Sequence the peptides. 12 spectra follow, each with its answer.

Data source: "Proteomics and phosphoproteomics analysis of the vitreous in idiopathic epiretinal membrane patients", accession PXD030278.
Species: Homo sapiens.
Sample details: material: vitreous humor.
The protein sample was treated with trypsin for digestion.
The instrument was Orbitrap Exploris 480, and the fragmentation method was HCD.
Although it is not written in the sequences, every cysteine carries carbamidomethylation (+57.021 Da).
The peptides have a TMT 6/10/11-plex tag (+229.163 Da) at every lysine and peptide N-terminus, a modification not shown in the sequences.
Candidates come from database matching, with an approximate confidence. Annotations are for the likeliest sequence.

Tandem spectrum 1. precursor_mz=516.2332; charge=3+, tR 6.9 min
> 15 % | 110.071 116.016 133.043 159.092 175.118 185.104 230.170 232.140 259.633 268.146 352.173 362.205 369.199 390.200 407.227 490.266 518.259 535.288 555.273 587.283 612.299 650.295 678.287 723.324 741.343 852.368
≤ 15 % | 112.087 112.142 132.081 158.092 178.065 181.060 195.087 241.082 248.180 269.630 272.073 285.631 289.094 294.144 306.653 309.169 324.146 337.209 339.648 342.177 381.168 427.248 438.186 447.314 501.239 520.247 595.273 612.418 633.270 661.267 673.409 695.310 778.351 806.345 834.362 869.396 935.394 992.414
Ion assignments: {"y(1)+ +R": 175.12, "y(2)+ +G": 232.14, "y(3)+ +H": 369.20, "y(3)++": 185.10, "y(4)+ +W": 555.27, "y(5)+ +G": 612.30, "y(5)++": 306.65, "y(6)+ +E": 741.34, "y(7)+ +Q": 869.40, "b(1)+ +C": 390.20, "b(2)+ +Q": 518.26, "b(3)+ +C": 678.29, "b(4)+ +Q": 806.35, "b(5)+ +E": 935.39, "b(6)+ +G": 992.41, "y(1)-NH3+": 158.09, "y(3)-NH3+": 352.17, "y(4)-NH3++": 269.63, "y(5)-NH3+": 595.27, "y(6)-H2O+": 723.32, "y(7)-NH3+": 852.37, "b(2)-NH3+": 501.24, "b(3)-NH3+": 661.27, "a(1)+": 362.21, "a(2)+": 490.27, "a(3)+": 650.30, "a(4)+": 778.35, "HG internal": 195.09, "QC internal": 289.09, "WH internal": 324.15, "GWH internal": 381.17, "GWHG internal": 438.19, "imm(H)": 110.07, "imm(R-NH3)": 112.09, "imm(C(cam))": 133.04, "imm(W)": 159.09, "cleaved tag": 230.17}
Leading candidate: CQCQEGWHGR 99%
PTMs: only the fixed ones
Molecular formula: C60[13C]4H96N21[15N]O19S2
Calculated mass: 1545.6768 Da
From protein: Wnt inhibitory factor 1 (WIF1, Q9Y5W5)
Organism: Homo sapiens

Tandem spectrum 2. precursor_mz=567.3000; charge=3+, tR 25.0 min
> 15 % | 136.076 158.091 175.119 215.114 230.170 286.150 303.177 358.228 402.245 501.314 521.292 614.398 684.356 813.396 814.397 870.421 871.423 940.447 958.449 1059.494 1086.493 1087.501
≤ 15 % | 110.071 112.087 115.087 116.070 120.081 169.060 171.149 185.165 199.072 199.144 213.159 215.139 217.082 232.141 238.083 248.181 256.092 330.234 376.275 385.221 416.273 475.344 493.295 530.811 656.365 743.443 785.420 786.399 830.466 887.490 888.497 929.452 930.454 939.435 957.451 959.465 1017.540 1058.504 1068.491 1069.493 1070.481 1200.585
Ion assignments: {"y(1)+ +R": 175.12, "y(2)+ +G": 232.14, "y(3)+ +A": 303.18, "y(4)+ +V": 402.25, "y(5)+ +V": 501.31, "y(6)+ +I": 614.40, "y(7)+ +E": 743.44, "y(8)+ +S": 830.47, "y(9)+ +G": 887.49, "b(1)+ +Q": 358.23, "b(2)+ +Y": 521.29, "b(3)+ +Y": 684.36, "b(4)+ +E": 813.40, "b(5)+ +G": 870.42, "b(6)+ +S": 957.45, "b(7)+ +E": 1086.49, "y(1)-NH3+": 158.09, "y(2)-NH3+": 215.11, "y(3)-NH3+": 286.15, "y(4)-NH3+": 385.22, "b(6)-H2O+": 939.44, "b(7)-H2O+": 1068.49, "a(1)+": 330.23, "a(2)+": 493.30, "a(3)+": 656.37, "a(6)+": 929.45, "a(7)+": 1058.50, "VV-CO internal": 171.15, "IV-CO internal": 185.17, "SE-H2O internal": 199.07, "VV internal": 199.14, "IV internal": 213.16, "SE internal": 217.08, "imm(R-NH3)": 112.09, "imm(Y)": 136.08, "cleaved tag": 230.17}
Leading candidate: QYYEGSEIVVAGR 99%
PTMs: only the fixed ones
Molecular formula: C73[13C]4H119N18[15N]O24
Calculated mass: 1698.8780 Da
From protein: Inter-alpha-trypsin inhibitor heavy chain H1 (ITIH1, P19827)
Organism: Homo sapiens

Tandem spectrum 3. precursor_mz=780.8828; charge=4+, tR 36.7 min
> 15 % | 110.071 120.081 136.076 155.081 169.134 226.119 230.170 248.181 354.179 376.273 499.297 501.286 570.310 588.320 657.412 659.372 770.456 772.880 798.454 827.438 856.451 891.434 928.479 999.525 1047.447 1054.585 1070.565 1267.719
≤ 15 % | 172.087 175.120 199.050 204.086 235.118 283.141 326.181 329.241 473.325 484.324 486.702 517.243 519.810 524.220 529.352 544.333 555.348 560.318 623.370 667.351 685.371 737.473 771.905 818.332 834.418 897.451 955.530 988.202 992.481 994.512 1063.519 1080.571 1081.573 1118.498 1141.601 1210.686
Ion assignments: {"y(1)+ +R": 175.12, "y(7)+": 834.42, "y(8)+ +G": 891.43, "y(9)+ +T": 992.48, "y(10)+ +A": 1063.52, "b(1)+ +V": 329.24, "b(3)+ +GD": 501.29, "b(4)+ +S": 588.32, "b(5)+ +P": 685.37, "b(6)+ +I": 798.45, "y(4)-CH4SO+": 484.32, "y(8)-CH4SO+": 827.44, "y(9)-CH4SO+": 928.48, "y(10)-CH4SO+": 999.53, "y(11)-CH4SO+": 1070.57, "y(12)-CH4SO+": 1141.60, "b(4)-H2O+": 570.31, "a(6)+": 770.46, "PGA internal": 226.12, "PGAG internal": 283.14, "PGAGA internal": 354.18, "PGAGAY internal": 517.24, "imm(Y)": 136.08, "cleaved tag": 230.17}
Leading candidate: VGDSPIPGAGAYADDTAGAAAATGNGDILM(+15.99)R 90%
PTMs: oxidation on M30
Molecular formula: C128[13C]4H211N36[15N]O48S
Calculated mass: 3119.5032 Da
From protein: N(4)-(beta-N-acetylglucosaminyl)-L-asparaginase (AGA, P20933)
Organism: Homo sapiens

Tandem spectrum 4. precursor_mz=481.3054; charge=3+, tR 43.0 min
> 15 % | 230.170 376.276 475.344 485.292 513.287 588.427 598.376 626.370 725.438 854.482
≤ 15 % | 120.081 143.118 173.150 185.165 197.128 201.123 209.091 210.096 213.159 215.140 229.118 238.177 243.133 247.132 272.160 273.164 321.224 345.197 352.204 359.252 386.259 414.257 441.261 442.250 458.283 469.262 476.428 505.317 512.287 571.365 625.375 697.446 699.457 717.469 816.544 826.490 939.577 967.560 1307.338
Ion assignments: {"y(1)+ +K": 376.28, "y(4)+ +LDL": 717.47, "y(5)+ +V": 816.54, "b(1)+ +D": 345.20, "b(2)+ +I": 458.28, "b(4)+ +AP": 626.37, "b(5)+ +V": 725.44, "y(1)-NH3+": 359.25, "y(4)-H2O+": 699.46, "a(4)+": 598.38, "a(5)+": 697.45, "VL-CO internal": 185.17, "PV internal": 197.13, "LD-CO internal": 201.12, "VL internal": 213.16, "LD internal": 229.12, "cleaved tag": 230.17}
Leading candidate: DIAPVLDLK 95%
PTMs: only the fixed ones
Molecular formula: C61[13C]8H118N12[15N]2O18
Calculated mass: 1440.8958 Da
From protein: LINE-1 type transposase domain-containing protein 1 (L1TD1, Q5T7N2)
Organism: Homo sapiens

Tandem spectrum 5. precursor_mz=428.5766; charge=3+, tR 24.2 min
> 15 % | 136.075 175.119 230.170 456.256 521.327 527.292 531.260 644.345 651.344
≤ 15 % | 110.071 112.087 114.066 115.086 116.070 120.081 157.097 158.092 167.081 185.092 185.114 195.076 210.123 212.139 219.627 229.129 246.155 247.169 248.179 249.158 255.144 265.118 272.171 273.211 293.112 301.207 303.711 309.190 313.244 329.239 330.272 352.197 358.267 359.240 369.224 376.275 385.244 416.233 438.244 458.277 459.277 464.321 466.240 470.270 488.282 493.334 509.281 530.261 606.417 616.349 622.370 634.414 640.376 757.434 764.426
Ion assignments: {"y(1)+ +R": 175.12, "y(2)+ +P": 272.17, "y(3)+ +P": 369.22, "y(3)++": 185.11, "y(4)+ +S": 456.26, "y(5)+ +A": 527.29, "y(6)+ +L": 640.38, "b(1)+ +A": 301.21, "b(2)+ +D": 416.23, "b(3)+ +D": 531.26, "b(4)+ +I": 644.35, "b(5)+ +L": 757.43, "y(1)-NH3+": 158.09, "y(2)-NH3+": 255.14, "y(3)-NH3+": 352.20, "y(4)-H2O+": 438.24, "y(4)-H2O++": 219.63, "y(5)-H2O+": 509.28, "y(6)-H2O+": 622.37, "a(1)+": 273.21, "a(4)+": 616.35, "SP-CO internal": 157.10, "SP-H2O internal": 167.08, "SP internal": 185.09, "ILAS internal": 385.24, "imm(R-NH3)": 112.09, "cleaved tag": 230.17}
Leading candidate: ADDILASPPR 99%
PTMs: only the fixed ones
Molecular formula: C53[13C]4H95N14[15N]O18
Calculated mass: 1282.7084 Da
From protein: Collagen alpha-1(XVIII) chain (COL18A1, P39060)
Organism: Homo sapiens

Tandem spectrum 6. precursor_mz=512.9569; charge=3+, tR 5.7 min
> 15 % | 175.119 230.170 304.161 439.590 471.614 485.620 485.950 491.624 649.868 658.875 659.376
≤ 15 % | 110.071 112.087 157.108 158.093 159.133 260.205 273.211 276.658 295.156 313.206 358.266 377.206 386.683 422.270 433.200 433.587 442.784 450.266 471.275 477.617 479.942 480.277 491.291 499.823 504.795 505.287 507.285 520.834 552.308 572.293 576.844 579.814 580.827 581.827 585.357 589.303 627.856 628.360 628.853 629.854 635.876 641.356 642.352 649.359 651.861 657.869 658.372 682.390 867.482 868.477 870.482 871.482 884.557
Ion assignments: {"y(1)+ +R": 175.12, "y(2)+ +E": 304.16, "y(3)+ +E": 433.20, "y(4)+ +R": 589.30, "y(4)++": 295.16, "y(7)++ +KVD": 580.83, "b(1)+ +M(+15.99)": 377.21, "y(1)-H2O+": 157.11, "y(1)-NH3+": 158.09, "b(4)-CH4SO+": 884.56, "p-CH4SO+++": 491.62, "p-NH3+++": 507.29, "imm(R-NH3)": 112.09, "cleaved tag": 230.17}
Leading candidate: M(+15.99)KVDREER 90%
PTMs: oxidation on M1
Molecular formula: C58[13C]8H115N17[15N]2O20S
Calculated mass: 1535.8496 Da
From protein: Inter-alpha-trypsin inhibitor heavy chain H1 (ITIH1, P19827)
Organism: Homo sapiens

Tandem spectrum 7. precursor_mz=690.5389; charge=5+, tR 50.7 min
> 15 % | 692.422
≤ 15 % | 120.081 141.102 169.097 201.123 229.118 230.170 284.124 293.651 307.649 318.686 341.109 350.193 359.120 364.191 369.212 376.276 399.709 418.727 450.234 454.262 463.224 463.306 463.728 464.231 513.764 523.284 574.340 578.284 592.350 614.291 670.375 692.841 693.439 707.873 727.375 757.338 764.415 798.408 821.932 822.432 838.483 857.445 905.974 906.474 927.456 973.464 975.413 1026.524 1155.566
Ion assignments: {"y(1)+ +K": 376.28, "y(2)+ +S": 463.31, "y(3)+ +E": 592.35, "y(5)+ +FV": 838.48, "b(2)+ +SH": 454.26, "b(3)+ +C": 614.29, "b(3)++": 307.65, "b(4)+ +I": 727.38, "b(4)++": 364.19, "b(5)+ +A": 798.41, "b(5)++": 399.71, "b(6)+ +E": 927.46, "b(6)++": 464.23, "b(7)+ +V": 1026.52, "b(7)++": 513.76, "b(8)+ +E": 1155.57, "b(8)++": 578.28, "b(11)++ +NDE": 757.34, "y(3)-H2O+": 574.34, "PAD internal": 284.12, "END-H2O internal": 341.11, "END internal": 359.12, "PSLA internal": 369.21, "imm(F)": 120.08, "cleaved tag": 230.17}
Leading candidate: SHCIAEVENDEM(+15.99)PADLPSLAADFVESK 90%
PTMs: oxidation on M12
Molecular formula: C142[13C]8H236N34[15N]2O52S2
Calculated mass: 3447.6580 Da
From protein: Albumin (ALB, P02768)
Organism: Homo sapiens

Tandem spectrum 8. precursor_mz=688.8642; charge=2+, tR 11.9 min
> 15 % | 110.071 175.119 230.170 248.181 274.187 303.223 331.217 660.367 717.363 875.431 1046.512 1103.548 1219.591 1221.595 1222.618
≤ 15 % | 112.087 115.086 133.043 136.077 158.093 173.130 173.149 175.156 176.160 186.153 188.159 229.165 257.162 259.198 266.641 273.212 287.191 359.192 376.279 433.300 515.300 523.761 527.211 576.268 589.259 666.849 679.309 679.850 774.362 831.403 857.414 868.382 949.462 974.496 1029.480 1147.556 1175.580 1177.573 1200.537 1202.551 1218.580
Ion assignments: {"y(1)+ +R": 175.12, "y(2)+ +V": 274.19, "y(6)+": 660.37, "y(9)+ +SSD": 949.46, "y(10)+ +P": 1046.51, "y(10)++": 523.76, "b(1)+ +T": 331.22, "b(3)+ +PS": 515.30, "b(5)+ +SD": 717.36, "b(7)+ +GT": 875.43, "b(8)+ +V": 974.50, "b(9)+ +E": 1103.55, "y(1)-NH3+": 158.09, "y(2)-NH3+": 257.16, "y(10)-NH3+": 1029.48, "b(7)-H2O+": 857.41, "a(1)+": 303.22, "imm(R-NH3)": 112.09, "cleaved tag": 230.17}
Leading candidate: TPSSDGTVEVR 99%
PTMs: only the fixed ones
Molecular formula: C54[13C]4H98N15[15N]O22
Calculated mass: 1375.7146 Da
From protein: Immunoglobulin superfamily member 21 (IGSF21, Q96ID5)
Organism: Homo sapiens

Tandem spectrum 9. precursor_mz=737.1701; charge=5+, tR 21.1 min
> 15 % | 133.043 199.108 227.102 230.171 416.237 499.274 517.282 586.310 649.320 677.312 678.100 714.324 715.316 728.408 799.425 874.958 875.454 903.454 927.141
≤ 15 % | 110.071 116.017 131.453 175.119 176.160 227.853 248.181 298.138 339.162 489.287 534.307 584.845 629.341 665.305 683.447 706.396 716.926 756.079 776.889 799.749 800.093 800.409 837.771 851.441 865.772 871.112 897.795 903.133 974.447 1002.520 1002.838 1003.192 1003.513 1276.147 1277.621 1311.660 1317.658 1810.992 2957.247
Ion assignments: {"y(1)+ +R": 175.12, "y(5)+": 665.31, "y(10)++": 776.89, "y(12)++ +PV": 874.96, "y(14)+++ +CK": 756.08, "y(17)+++ +TDE": 871.11, "y(18)+++ +P": 903.45, "y(19)+++ +A": 927.14, "y(21)+++ +PE": 1002.52, "b(2)+ +EG": 416.24, "b(3)+ +T": 517.28, "b(4)+ +C": 677.31, "b(7)+ +PEA": 974.45, "b(3)-H2O+": 499.27, "a(3)+": 489.29, "a(4)+": 649.32, "PEA internal": 298.14, "imm(H)": 110.07, "imm(C(cam))": 133.04, "cleaved tag": 230.17, "y(12)++ 13C": 875.45}
Leading candidate: EGTCPEAPTDECKPVKWCALSHHER 90%
PTMs: only the fixed ones
Molecular formula: C149[13C]12H252N41[15N]3O48S3
Calculated mass: 3680.8106 Da
From protein: Serotransferrin (TF, P02787)
Organism: Homo sapiens

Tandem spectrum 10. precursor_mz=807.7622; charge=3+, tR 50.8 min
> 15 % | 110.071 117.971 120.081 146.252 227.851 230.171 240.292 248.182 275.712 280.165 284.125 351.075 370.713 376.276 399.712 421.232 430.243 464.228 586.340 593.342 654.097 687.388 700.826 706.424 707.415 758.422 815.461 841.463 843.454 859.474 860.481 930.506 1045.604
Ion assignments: {"y(5)+": 593.34, "y(6)+ +L": 706.42, "y(9)+ +PEL": 1045.60, "b(3)+ +LQD": 586.34, "b(4)+ +T": 687.39, "b(5)+ +A": 758.42, "b(6)+ +T": 859.47, "b(7)+ +A": 930.51, "b(6)-H2O+": 841.46, "imm(F)": 120.08, "cleaved tag": 230.17}
Leading candidate: LQDTATATTEDPELLAFLSR 90%
PTMs: only the fixed ones
Molecular formula: C103[13C]4H174N25[15N]O37
Calculated mass: 2420.2638 Da
From protein: GDP-fucose protein O-fucosyltransferase 4 (FUT11, Q495W5)
Organism: Homo sapiens

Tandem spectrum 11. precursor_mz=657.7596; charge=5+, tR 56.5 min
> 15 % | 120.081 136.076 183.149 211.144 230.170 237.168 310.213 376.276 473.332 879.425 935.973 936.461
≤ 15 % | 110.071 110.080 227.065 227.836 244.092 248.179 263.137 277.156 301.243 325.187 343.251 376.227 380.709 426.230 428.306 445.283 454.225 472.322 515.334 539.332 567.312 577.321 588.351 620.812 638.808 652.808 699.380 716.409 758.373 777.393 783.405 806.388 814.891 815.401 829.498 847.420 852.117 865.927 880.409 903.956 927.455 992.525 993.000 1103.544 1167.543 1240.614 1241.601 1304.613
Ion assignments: {"y(1)+ +K": 376.28, "y(2)+ +P": 473.33, "y(2)++": 237.17, "y(3)+ +D": 588.35, "y(4)+ +Q": 716.41, "y(5)+ +I": 829.50, "b(2)+ +VV": 428.31, "b(3)+ +S": 515.33, "b(5)+ +M(+15.99)D": 777.39, "b(8)+ +ENF": 1167.54, "b(9)+ +H": 1304.61, "b(9)++": 652.81, "b(12)++ +PLN": 814.89, "b(13)++ +E": 879.43, "b(14)++ +L": 935.97, "b(15)++ +I": 992.53, "y(4)-NH3+": 699.38, "b(9)-CH4SO+": 1240.61, "b(12)-NH3++": 806.39, "b(14)-NH3++": 927.46, "a(1)+": 301.24, "PL-CO internal": 183.15, "PL internal": 211.14, "EN internal": 244.09, "VY internal": 263.14, "YI internal": 277.16, "PLV internal": 310.21, "PLN internal": 325.19, "PLNEL internal": 567.31, "imm(H)": 110.07, "imm(F)": 120.08, "imm(Y)": 136.08, "cleaved tag": 230.17}
Leading candidate: VVSM(+15.99)DENFHPLNELIPLVYIQDPK 99%
PTMs: oxidation on M4
Molecular formula: C145[13C]8H240N32[15N]2O43S
Calculated mass: 3283.7568 Da
From protein: Alpha-2-macroglobulin (A2M, P01023)
Organism: Homo sapiens

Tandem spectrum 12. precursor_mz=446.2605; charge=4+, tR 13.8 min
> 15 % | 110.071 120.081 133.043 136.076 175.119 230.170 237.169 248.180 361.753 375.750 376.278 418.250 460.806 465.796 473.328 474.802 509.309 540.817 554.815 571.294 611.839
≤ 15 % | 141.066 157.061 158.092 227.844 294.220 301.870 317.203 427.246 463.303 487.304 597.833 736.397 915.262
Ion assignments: {"y(1)+ +K": 376.28, "y(2)+ +P": 473.33, "y(2)++": 237.17, "b(1)++ +K": 294.22, "b(2)++ +Y": 375.75, "b(4)++ +PT": 474.80, "b(5)++ +C": 554.82, "b(6)++ +N": 611.84, "b(4)-H2O++": 465.80, "imm(C(cam))": 133.04, "imm(Y)": 136.08, "cleaved tag": 230.17}
Leading candidate: KYPTCNSPK 99%
PTMs: only the fixed ones
Molecular formula: C71[13C]12H135N16[15N]3O21S
Calculated mass: 1781.0114 Da
From protein: Receptor-type tyrosine-protein phosphatase zeta (PTPRZ1, P23471)
Organism: Homo sapiens